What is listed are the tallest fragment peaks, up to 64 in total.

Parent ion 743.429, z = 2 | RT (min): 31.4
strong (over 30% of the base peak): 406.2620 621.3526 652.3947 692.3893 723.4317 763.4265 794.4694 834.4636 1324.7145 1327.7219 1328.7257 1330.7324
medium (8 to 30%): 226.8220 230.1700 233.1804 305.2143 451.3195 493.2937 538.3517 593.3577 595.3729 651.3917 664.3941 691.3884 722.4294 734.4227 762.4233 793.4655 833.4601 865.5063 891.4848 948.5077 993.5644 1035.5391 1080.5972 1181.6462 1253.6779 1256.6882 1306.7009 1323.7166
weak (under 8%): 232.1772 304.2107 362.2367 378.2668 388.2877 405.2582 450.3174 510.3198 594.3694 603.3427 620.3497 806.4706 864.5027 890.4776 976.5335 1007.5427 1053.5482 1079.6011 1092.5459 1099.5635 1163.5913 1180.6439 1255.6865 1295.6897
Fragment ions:
305.2143: whole tag
378.2668: a1
406.2620: b1
451.3195: y1
493.2937: b2
538.3517: y2
593.3577: a3
595.3729: y3
603.3427: b3-H2O
621.3526: b3
652.3947: y4
664.3941: a4
692.3893: b4
723.4317: y5
734.4227: prec-H2O 2+
763.4265: b5
794.4694: y6
806.4706: a6
834.4636: b6
865.5063: y7
891.4848: b7
948.5077: b8
976.5335: y8-NH3
993.5644: y8
1007.5427: a9
1035.5391: b9
1080.5972: y9
Sequence: [TMTpro]-TSQAAAGGSK[TMTpro]
Probability: 99%
Molecular formula: C50[13C]14H110N14[15N]4O21; Explained intensity: 51%; Bond coverage: 9 of 9; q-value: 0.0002; Protein's organism: Bdellovibrio bacteriovorus

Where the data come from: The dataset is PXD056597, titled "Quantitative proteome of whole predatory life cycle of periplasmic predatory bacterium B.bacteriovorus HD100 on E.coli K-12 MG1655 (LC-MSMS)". Material from Bdellovibrio bacteriovorus HD100 was analysed. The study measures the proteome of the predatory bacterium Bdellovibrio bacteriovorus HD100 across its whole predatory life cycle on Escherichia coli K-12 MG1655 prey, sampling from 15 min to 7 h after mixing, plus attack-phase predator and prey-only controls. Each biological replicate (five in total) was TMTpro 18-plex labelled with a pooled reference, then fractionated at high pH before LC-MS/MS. Experimental condition: strain: HD100 and K-12 MG1655; material: cell pellet; genotype: wild type; medium: Ca/HEPES buffer. Proteolysis: trypsin. Acquisition instrument: Orbitrap Fusion Lumos.